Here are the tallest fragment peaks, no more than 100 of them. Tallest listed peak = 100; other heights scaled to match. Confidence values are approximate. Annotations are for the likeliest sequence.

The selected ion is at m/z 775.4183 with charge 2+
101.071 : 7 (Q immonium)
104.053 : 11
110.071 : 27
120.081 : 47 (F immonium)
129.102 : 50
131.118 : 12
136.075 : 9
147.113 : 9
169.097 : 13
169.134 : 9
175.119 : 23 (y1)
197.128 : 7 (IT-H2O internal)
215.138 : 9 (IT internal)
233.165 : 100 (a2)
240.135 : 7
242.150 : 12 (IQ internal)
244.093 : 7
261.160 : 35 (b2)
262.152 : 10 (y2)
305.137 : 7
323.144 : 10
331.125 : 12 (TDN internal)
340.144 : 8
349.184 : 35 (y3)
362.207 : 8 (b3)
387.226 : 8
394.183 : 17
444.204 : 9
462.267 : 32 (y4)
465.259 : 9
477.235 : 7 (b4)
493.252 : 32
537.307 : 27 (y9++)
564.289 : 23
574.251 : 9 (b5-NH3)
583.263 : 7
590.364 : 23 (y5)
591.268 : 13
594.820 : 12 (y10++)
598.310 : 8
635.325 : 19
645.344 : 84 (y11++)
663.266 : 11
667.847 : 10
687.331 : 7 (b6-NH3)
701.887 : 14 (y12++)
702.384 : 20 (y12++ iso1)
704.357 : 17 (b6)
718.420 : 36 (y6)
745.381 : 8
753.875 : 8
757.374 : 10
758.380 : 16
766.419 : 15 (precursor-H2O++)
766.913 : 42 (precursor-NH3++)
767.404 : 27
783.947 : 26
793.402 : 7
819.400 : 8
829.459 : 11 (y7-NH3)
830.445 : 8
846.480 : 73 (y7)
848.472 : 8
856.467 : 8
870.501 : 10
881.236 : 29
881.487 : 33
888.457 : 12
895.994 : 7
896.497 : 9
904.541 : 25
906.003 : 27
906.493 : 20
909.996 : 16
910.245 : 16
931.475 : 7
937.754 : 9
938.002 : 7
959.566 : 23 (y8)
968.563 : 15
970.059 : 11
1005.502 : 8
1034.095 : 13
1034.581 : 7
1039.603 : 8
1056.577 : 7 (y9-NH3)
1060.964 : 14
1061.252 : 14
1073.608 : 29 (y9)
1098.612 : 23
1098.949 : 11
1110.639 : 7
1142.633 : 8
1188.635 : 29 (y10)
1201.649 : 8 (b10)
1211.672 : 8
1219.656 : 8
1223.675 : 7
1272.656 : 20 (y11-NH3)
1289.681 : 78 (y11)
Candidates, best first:
1. FITDNIQQKLSSR (99%)
PTMs: none
Chemical formula: C67H112N20O22
Theoretical neutral mass: 1548.8260 Da
Error: -2.6 ppm
Cleavages seen: 12 of 12
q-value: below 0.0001
Neutral mass: 1548.822 Da
Probably mixed in: AMHTAAPILNPMGVK, 2+, precursor 775.91. Ions: y1 147.113, b3 340.144, b6 583.263, b8 793.402, b9 906.493, y9 968.563, y10 1039.603, y11 1110.639

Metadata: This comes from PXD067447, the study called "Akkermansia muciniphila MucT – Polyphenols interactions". The biological source of the sample is Akkermansia muciniphila ATCC BAA-835. Conditions of this sample: strain: MucT (ATCC BAA-835); material: cells; medium: basal medium; treatment: vehicle control; time: 21 h. The digestion used trypsin. The spectra come from Orbitrap Exploris 480, and fragmentation was by HCD.